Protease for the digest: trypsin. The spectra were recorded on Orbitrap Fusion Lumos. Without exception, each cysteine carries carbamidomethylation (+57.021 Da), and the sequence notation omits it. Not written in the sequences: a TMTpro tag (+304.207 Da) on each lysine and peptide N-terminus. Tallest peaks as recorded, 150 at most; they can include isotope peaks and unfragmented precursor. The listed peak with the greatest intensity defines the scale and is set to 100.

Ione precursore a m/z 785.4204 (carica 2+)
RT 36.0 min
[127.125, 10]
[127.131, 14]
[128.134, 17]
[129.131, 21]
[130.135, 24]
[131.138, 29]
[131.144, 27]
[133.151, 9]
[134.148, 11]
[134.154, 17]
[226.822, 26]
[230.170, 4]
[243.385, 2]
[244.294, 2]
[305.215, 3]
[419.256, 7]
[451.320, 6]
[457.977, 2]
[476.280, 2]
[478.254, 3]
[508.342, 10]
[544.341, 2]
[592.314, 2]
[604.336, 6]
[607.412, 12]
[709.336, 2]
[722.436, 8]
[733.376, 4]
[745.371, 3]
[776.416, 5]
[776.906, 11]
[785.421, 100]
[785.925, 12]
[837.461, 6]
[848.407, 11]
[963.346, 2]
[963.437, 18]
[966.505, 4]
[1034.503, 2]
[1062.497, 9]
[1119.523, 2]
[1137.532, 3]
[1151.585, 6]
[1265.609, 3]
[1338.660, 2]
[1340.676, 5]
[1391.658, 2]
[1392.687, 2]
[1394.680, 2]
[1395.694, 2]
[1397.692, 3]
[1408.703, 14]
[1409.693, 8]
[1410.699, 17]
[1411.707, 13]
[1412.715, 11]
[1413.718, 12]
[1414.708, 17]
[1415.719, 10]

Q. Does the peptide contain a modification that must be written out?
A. Negative.

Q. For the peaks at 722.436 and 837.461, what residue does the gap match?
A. The spacing comes out at 115.025. That corresponds to aspartate (D), residue mass 115.027.

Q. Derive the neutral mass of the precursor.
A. Take the m/z, subtract 1.00728, multiply what remains by 2, and you get 1568.826 Da.

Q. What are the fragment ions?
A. [(451.32, "y1"), (508.34, "y2"), (607.41, "y3"), (722.44, "y4"), (837.46, "y5"), (966.51, "y6"), (1151.59, "y8"), (419.26, "b1"), (476.28, "b2"), (604.34, "b3"), (733.38, "b4"), (848.41, "b5"), (963.44, "b6"), (1062.50, "b7"), (1119.52, "b8"), (1034.50, "a7"), (776.42, "parent-H2O^2"), (776.91, "parent-NH3^2"), (785.42, "parent^2"), (305.22, "cleaved tag"), (127.13, "reporter"), (127.13, "reporter"), (128.13, "reporter"), (129.13, "reporter"), (130.14, "reporter"), (131.14, "reporter"), (131.14, "reporter"), (133.15, "reporter"), (134.15, "reporter"), (134.15, "reporter"), (785.93, "parent^2 isotope")]

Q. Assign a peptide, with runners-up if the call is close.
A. NGQEDDVGK
Probability correct: 99%
Other candidates: none found

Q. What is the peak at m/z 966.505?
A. m/z 966.505 is assigned as y6, that is, the last 6 residues (EDDVGK), charge 1+.

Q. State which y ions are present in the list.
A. y1, y2, y3, y4, y5, y6 and y8.

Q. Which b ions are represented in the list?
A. b1, b2, b3, b4, b5, b6, b7 and b8.